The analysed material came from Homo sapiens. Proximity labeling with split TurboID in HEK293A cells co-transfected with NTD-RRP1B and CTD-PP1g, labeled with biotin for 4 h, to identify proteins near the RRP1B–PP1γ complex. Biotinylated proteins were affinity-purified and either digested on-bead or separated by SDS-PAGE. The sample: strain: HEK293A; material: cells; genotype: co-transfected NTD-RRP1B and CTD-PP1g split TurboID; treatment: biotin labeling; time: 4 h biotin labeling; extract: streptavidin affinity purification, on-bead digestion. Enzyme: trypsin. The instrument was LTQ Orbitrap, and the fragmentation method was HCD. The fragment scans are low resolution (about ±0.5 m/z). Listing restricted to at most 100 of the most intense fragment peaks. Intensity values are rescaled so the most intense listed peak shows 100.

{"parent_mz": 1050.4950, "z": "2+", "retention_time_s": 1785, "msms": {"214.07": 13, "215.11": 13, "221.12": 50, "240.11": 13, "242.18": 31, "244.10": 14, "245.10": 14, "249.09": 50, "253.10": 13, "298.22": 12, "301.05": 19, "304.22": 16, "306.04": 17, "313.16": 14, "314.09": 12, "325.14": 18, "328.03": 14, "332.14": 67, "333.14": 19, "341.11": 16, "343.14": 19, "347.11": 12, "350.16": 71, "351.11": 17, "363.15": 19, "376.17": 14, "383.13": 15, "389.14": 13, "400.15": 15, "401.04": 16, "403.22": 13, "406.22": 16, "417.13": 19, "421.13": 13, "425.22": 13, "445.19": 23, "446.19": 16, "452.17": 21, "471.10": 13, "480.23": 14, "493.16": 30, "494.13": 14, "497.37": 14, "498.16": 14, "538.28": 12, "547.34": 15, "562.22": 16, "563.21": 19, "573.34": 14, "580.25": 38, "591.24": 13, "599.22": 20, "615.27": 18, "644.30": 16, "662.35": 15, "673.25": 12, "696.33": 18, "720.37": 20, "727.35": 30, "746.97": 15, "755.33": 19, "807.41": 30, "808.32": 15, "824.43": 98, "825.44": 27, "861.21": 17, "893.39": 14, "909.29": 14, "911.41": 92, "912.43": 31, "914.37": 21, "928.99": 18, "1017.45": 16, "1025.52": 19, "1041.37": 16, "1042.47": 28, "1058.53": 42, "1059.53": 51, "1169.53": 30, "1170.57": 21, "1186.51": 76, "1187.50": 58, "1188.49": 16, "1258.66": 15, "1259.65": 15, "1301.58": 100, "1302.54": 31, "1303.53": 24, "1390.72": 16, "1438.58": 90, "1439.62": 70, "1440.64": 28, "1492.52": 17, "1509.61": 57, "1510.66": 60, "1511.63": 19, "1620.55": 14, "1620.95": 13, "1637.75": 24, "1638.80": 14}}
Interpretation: TFTLQAHDQFSPFSSSSGR - 0.99
Formula: C92H134N26O31
Theoretical neutral mass: 2098.9708 Da
Precursor error: +2.2 ppm
Bond coverage: 14 of 18
Protein: Methylcrotonoyl-CoA carboxylase subunit alpha, mitochondrial (MCCC1, Q96RQ3)
Location: 525-543
Protein's organism: Homo sapiens
Neutral mass: 2098.975 Da
Peptide ends: one end was not made by the enzyme
Order not shown by the fragments: T1-F2, S16-R19
Fragment assignments: 406.22 -> y4; 493.16 -> y5; 580.25 -> y6; 727.35 -> y7; 824.43 -> y8; 911.41 -> y9; 1058.53 -> y10; 1186.51 -> y11; 1301.58 -> y12; 1438.58 -> y13; 1509.61 -> y14; 755.33 -> y14++; 1637.75 -> y15; 249.09 -> b2; 350.16 -> b3; 591.24 -> b5; 662.35 -> b6; 914.37 -> b8; 1042.47 -> b9; 214.07 -> y2-H2O; 215.11 -> y2-NH3; 389.14 -> y4-NH3; 562.22 -> y6-H2O; 893.39 -> y9-H2O; 1169.53 -> y11-NH3; 332.14 -> b3-H2O; 445.19 -> b4-H2O; 573.34 -> b5-H2O; 644.30 -> b6-H2O; 1025.52 -> b9-NH3; 1258.66 -> b11-H2O; 221.12 -> a2; 563.21 -> y6-NH3 or a5; 351.11 -> b3 13C; 825.44 -> y8 13C; 912.43 -> y9 13C; 1170.57 -> y11-NH3 13C; 1187.50 -> y11 13C; 1259.65 -> b11-H2O 13C; 1302.54 -> y12 13C; 1439.62 -> y13 13C; 1510.66 -> y14 13C; 1638.80 -> y15 13C